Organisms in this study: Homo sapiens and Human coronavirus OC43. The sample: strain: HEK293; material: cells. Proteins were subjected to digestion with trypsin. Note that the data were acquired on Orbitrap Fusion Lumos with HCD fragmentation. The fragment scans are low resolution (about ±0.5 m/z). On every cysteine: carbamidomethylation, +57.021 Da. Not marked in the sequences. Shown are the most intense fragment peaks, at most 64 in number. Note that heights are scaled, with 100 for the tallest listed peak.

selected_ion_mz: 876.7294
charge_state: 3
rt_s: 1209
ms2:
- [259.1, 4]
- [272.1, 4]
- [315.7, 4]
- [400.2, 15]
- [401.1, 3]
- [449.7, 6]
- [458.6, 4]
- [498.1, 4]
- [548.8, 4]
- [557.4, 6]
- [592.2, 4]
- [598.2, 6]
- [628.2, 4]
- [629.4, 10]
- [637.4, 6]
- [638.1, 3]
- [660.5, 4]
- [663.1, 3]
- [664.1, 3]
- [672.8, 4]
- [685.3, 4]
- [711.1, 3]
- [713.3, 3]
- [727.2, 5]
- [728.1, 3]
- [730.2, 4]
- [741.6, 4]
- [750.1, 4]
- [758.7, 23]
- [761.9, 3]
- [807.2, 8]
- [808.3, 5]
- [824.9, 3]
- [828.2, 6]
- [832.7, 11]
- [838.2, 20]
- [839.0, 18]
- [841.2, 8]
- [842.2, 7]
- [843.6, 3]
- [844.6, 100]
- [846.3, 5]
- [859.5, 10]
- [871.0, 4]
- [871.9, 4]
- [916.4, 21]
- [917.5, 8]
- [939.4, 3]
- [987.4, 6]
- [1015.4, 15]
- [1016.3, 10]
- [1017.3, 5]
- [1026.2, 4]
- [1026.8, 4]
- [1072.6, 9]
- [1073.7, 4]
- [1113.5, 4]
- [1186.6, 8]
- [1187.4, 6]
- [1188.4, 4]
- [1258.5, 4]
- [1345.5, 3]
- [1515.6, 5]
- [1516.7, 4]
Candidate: LREVMESAVGNSSGSGQNEES(ph)PRK
Match probability: 60%
Alternative assignments: LREVMESAVGNS(ph)SGSGQNEESPRK (15%); LREVMESAVGNSS(ph)GSGQNEESPRK (5%); LREVMESAVGNSSGS(ph)GQNEESPRK (5%)
The fragments leave the site open.
From protein: F-box only protein 28 (FBXO28, Q9NVF7)
Species: Homo sapiens
Peak identities (first sequence):
* 400.2 = y3
* 939.4 = y7
* 629.4 = b5
* 916.4 = b8
* 1015.4 = b9
* 1072.6 = b10
* 1186.6 = b11
* 637.4 = b12++
* 841.2 = y7-H3PO4
* 1113.5 = y10-H3PO4
* 557.4 = y10-H3PO4++
* 1515.6 = y15-H3PO4
* 843.6 = y17-H3PO4++
* 758.7 = y15-H3PO4++ or b6
* 401.1 = y3 isotope
* 917.5 = b8 isotope
* 1016.3 = b9 isotope
* 1073.7 = b10 isotope
* 1516.7 = y15-H3PO4 isotope